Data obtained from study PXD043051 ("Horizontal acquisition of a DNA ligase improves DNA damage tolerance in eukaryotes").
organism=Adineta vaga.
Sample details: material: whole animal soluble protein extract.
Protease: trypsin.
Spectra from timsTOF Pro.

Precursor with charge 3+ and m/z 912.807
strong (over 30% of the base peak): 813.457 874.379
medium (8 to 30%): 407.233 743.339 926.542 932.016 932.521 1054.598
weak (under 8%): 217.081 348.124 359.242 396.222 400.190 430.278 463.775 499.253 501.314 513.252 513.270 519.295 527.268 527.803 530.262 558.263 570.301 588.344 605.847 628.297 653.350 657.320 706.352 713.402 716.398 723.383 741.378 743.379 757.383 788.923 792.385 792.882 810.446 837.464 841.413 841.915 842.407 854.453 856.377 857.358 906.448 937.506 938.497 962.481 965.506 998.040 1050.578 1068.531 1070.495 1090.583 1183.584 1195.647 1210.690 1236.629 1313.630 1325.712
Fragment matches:
348.124  b_3
359.242  y_3
396.222  int(PLGQ)
407.233  y_8²⁺
430.278  y_4
463.775  y_9²⁺
501.314  y_5
519.295  y_10-NH3²⁺
527.268  int(PLGQM)
527.803  y_10²⁺
530.262  a_5
558.263  b_5
588.344  y_6
605.847  y_12²⁺
653.350  int(PVLEVD)
716.398  y_7
743.339  b_7
813.457  y_8
856.377  b_8-H2O
857.358  b_8-NH3
874.379  b_8
926.542  y_9
932.016  y_18²⁺
932.521  y_18²⁺ isotope
1054.598  y_10
1070.495  b_10
1183.584  b_11
1210.690  y_12
1325.712  y_13
Likeliest peptide: AEM[Oxidation]PLGQMPVLEVDGVQLPQSAAIAR [confident, 99%]
Modified residues: oxidation on M3
Chemical formula: C118H198N32O38S2
Monoisotopic mass: 2735.3986 Da
Matched intensity: 75%
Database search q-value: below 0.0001
Measured neutral mass: 2735.399 Da
Residues whose order the peaks leave open: A1-M3, P4-L5, G6-Q7, P9-V10, E12-V13, G15-V16, I24-R26